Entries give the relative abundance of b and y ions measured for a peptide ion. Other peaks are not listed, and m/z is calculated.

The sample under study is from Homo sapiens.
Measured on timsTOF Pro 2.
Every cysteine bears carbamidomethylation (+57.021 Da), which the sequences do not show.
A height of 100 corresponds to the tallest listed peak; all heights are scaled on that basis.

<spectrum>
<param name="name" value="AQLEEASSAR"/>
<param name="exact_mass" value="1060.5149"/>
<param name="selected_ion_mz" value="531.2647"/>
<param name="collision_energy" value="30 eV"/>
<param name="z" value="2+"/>
<mz>990.485 862.427 749.342 729.341 642.309 620.300 571.272 491.257 442.230 420.220 333.188 313.187</mz>
<intensity>10 100 81 11 16 24 2 84 14 29 24 32</intensity>
<annotation>"y9" "y8" "y7" "b7" "b6" "y6" "b5" "y5" "b4" "y4" "y3" "b3"</annotation>
</spectrum>

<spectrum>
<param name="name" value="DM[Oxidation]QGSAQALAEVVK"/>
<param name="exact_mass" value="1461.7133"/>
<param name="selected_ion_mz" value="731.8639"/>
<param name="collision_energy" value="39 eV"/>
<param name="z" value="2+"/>
<mz>1217.547 1200.658 1072.600 1015.578 928.546 918.399 857.509 805.315 729.451 658.413 545.329 345.250 263.070</mz>
<intensity>30 26 39 35 34 33 22 27 27 19 100 47 51</intensity>
<annotation>"b12" "y12" "y11" "y10" "y9" "b9" "y8" "b8" "y7" "y6" "y5" "y3" "b2"</annotation>
</spectrum>

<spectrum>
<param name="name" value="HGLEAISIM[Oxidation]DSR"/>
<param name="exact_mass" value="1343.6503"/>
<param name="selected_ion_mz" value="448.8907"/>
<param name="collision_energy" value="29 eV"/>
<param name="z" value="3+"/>
<mz>724.329 637.297 621.336 524.213 508.251 437.214 308.172 262.151</mz>
<intensity>19 23 29 41 64 42 66 100</intensity>
<annotation>"y6" "y5" "b6" "y4" "b5" "b4" "b3" "y2"</annotation>
</spectrum>

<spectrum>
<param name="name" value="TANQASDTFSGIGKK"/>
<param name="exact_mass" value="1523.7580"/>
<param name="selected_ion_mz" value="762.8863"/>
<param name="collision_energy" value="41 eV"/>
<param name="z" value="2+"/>
<mz>1352.680 1238.638 1193.543 1110.579 1080.459 1039.542 952.510 837.483 736.435 589.367 502.335 486.231 415.194 332.229 287.135</mz>
<intensity>39 22 42 42 32 100 24 39 41 37 28 34 7 14 30</intensity>
<annotation>"y13" "y12" "b12" "y11" "b11" "y10" "y9" "y8" "y7" "y6" "y5" "b5" "b4" "y3" "b3"</annotation>
</spectrum>

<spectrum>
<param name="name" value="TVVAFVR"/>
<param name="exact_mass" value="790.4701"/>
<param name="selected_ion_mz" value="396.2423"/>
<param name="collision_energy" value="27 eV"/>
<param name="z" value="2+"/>
<mz>690.430 591.361 492.293 421.256 300.192 274.187</mz>
<intensity>21 100 61 38 63 29</intensity>
<annotation>"y6" "y5" "y4" "y3" "b3" "y2"</annotation>
</spectrum>

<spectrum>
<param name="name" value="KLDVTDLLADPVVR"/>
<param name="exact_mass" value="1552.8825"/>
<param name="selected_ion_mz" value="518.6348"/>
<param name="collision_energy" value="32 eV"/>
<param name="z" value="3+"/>
<mz>1084.589 969.562 898.524 882.541 785.440 769.457 672.356 656.373 585.336 557.329 470.309 456.282 373.256 357.213 274.187</mz>
<intensity>7 7 34 16 65 46 80 73 31 28 100 15 5 42 55</intensity>
<annotation>"b10" "b9" "b8" "y8" "b7" "y7" "b6" "y6" "y5" "b5" "y4" "b4" "y3" "b3" "y2"</annotation>
</spectrum>